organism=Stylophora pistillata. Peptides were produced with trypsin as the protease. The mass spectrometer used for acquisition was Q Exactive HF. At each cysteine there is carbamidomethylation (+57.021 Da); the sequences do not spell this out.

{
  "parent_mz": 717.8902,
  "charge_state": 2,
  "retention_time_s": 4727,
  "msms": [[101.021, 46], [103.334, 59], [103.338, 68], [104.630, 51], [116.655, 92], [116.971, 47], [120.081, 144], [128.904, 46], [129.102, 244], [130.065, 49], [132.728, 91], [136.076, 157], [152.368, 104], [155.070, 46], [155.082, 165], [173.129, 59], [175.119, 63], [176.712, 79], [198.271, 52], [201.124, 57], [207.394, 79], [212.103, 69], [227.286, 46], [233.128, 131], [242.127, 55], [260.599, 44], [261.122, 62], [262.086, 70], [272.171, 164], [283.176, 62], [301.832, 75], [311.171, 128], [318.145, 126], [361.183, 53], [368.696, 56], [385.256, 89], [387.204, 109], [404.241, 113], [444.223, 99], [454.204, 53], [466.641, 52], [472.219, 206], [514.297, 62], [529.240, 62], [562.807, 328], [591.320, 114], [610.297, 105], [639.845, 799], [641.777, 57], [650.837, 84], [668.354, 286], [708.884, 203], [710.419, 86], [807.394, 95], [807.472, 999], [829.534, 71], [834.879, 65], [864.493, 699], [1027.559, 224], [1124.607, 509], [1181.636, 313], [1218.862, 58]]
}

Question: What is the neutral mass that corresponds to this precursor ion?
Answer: Mass (neutral) 1433.766 Da, computed as (m/z − 1.00728) × 2.

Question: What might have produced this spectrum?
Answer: VGPGPYGPPVELPR
Match confidence: high
Alternatives: none

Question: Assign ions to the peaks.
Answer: 129.102: a2, 136.076: imm Y, 155.082: internal GP, 175.119: y1, 212.103: internal GPG, 233.128: internal PY-CO, 261.122: internal PY, 272.171: y2, 283.176: a4, 311.171: b4, 318.145: internal GPY, 385.256: y3, 404.241: y7++, 472.219: internal PGPYG, 514.297: y4, 562.807: y10++, 591.320: y11++, 610.297: b7-H2O, 639.845: y12++, 668.354: y13++, 708.884: precursor-H2O++, 710.419: y6, 807.472: y7, 864.493: y8, 1027.559: y9, 1124.607: y10, 1181.636: y11

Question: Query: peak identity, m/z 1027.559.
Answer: You are looking at y9 at m/z 1027.559, which corresponds to the last 9 residues (YGPPVELPR), charge 1+.

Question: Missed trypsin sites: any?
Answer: Zero missed sites.

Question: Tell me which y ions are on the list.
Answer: y1, y2, y3, y4, y6, y7, y8, y9, y10, y11, y12 and y13.